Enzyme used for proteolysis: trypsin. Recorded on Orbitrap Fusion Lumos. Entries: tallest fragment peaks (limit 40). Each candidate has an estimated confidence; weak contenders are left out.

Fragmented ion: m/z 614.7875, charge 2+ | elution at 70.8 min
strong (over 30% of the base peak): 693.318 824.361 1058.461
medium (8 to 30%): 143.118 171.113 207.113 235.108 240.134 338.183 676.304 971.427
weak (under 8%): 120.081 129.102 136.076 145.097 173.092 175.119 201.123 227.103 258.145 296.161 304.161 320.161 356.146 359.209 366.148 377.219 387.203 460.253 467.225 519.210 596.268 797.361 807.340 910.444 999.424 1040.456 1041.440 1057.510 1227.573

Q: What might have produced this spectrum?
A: AVSFMPEEYR [secure, 99%]

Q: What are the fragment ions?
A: {"175.119": "y1 +R", "338.183": "y2 +Y", "467.225": "y3 +E", "596.268": "y4 +E", "693.318": "y5 +P", "824.361": "y6 +M", "971.427": "y7 +F", "1058.461": "y8 +S", "171.113": "b2 +AV", "258.145": "b3 +S", "807.340": "y6-NH3", "1040.456": "y8-H2O", "1041.440": "y8-NH3", "240.134": "b3-H2O", "387.203": "b4-H2O", "143.118": "a2", "207.113": "int. SF-CO", "227.103": "int. PE", "235.108": "int. SF", "356.146": "int. PEE", "366.148": "int. SFM", "519.210": "int. PEEY", "120.081": "imm(F)", "136.076": "imm(Y)"}

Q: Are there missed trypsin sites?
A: No missed cleavages.